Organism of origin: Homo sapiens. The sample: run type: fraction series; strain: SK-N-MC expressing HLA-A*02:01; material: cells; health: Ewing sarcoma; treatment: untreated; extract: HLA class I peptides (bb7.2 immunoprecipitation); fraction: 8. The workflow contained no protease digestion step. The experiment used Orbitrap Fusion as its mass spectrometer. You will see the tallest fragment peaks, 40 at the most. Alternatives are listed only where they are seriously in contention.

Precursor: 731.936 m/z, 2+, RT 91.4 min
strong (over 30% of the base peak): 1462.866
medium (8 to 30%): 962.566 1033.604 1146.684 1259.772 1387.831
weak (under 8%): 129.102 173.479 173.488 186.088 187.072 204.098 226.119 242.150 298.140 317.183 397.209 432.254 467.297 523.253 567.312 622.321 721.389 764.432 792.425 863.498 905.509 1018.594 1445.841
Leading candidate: KLPQPEAVVALLQG, confident, 99%
Formula: C67H115N17O19; Matched intensity: 94%; Observed mass: 1461.857 Da
Fragment ions:
| m/z | ion |
|---|---|
| 204.098 | y2 |
| 317.183 | y3 |
| 467.297 | b4 |
| 764.432 | b7 |
| 863.498 | b8 |
| 432.254 | b8²⁺ |
| 962.566 | b9 |
| 1033.604 | b10 |
| 1146.684 | b11 |
| 1259.772 | b12 |
| 1387.831 | b13 |
| 186.088 | y2-H2O |
| 187.072 | y2-NH3 |
| 1462.866 | prec |
| 226.119 | int PQ |
| 242.150 | int LQ |
| 298.140 | int PEA |
| 397.209 | int PEAV |
| 523.253 | int PQPEA |
| 567.312 | int PEAVVA |
| 622.321 | int PQPEAV |